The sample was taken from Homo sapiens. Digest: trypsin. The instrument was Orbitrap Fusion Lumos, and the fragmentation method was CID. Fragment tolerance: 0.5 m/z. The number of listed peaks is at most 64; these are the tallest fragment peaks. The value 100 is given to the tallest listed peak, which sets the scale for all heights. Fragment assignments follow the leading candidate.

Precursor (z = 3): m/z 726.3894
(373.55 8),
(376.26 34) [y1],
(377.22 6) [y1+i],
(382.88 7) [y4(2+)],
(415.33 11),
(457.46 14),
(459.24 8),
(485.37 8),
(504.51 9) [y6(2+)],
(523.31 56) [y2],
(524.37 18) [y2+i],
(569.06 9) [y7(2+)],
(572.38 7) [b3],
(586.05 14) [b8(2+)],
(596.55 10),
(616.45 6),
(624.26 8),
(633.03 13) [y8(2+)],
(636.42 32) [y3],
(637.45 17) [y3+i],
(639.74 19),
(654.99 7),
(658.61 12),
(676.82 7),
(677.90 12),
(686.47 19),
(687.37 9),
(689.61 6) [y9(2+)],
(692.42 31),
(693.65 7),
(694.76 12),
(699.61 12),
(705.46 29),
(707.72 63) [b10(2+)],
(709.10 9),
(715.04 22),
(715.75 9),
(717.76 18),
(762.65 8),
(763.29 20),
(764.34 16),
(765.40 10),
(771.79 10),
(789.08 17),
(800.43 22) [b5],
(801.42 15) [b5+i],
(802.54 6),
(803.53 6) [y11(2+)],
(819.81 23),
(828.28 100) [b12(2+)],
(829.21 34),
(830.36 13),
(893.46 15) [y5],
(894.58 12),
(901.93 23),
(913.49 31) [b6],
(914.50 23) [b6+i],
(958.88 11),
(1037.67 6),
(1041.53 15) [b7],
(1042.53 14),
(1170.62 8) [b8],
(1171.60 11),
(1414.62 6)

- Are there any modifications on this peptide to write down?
  Yes, namely a TMT 6/10/11-plex tag on the N-terminus, oxidation on M13 and a TMT 6/10/11-plex tag on K14.

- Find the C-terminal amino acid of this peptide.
  Lysine [K].

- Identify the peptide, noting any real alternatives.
  (+229.16)-EVNDLLQENEQLM(+15.99)K(+229.16), 99%

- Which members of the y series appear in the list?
  y1, y2, y3, y4, y5, y6, y7, y8, y9 and y11.

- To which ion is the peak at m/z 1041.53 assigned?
  Peak m/z 1041.53 -> b7: the first 7 residues (EVNDLLQ), charge 1+.

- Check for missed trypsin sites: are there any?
  Zero missed sites.

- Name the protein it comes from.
  Centromere protein F (CENPF, P49454), residues 1145 to 1158.